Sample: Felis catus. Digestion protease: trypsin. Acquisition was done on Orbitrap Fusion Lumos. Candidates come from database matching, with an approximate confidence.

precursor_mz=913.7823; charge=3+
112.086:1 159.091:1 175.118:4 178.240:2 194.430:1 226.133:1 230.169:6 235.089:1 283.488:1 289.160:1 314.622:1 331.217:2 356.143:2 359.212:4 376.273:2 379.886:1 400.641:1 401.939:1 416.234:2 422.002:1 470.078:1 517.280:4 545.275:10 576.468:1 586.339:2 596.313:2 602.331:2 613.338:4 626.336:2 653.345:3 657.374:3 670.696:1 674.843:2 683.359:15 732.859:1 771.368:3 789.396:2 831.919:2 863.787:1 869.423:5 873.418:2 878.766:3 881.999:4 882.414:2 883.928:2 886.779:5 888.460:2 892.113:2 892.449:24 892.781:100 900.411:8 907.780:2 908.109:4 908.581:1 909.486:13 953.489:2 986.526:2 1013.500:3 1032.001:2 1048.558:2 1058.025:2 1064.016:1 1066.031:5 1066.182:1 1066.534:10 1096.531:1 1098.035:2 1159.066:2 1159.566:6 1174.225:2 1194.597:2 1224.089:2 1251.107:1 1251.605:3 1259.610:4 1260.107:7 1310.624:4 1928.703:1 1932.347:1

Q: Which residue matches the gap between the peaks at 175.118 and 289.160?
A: A difference of 114.042 is observed; it matches asparagine (N), residue mass 114.043.

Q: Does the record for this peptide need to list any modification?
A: Yes, list a TMT 6/10/11-plex tag on the N-terminus and oxidation on M8.

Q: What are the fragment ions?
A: imm R-NH3 = 112.086, imm W = 159.091, y1 = 175.118, cleaved tag = 230.169, y2 = 289.160, a1 = 331.217, int. EPE = 356.143, b1 = 359.212, b2 = 416.234, a3 = 517.280, b3 = 545.275, y5-NH3 = 596.313, y5 = 613.338, y10 2+ = 626.336, y11-NH3 2+ = 674.843, y11 2+ = 683.359, b5 = 771.368, prec-CH4SO 3+ = 892.449, b6 = 900.411, prec-H2O 3+ = 907.780, prec-NH3 3+ = 908.109, y8 = 909.486, b7 = 1013.500, y9-NH3 = 1048.558, y18-CH4SO 2+ = 1066.031, y18-CH4SO 2+ isotope = 1066.534, b8-CH4SO = 1096.531, y18 2+ = 1098.035, b9 = 1259.610, b10-CH4SO = 1310.624

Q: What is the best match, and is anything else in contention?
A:
1) [+229.1629]-EGEPEELM[+15.9949]VDNWRPAQPLNNR | 99%

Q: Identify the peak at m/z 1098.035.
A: Ion: y18 2+. m/z: 1098.035. Corresponds to the last 18 residues (PEELMVDNWRPAQPLNNR), charge 2+.

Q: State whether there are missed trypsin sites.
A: Count: 0.

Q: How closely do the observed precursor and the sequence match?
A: Computed m/z 913.7834, giving -1.3 ppm error.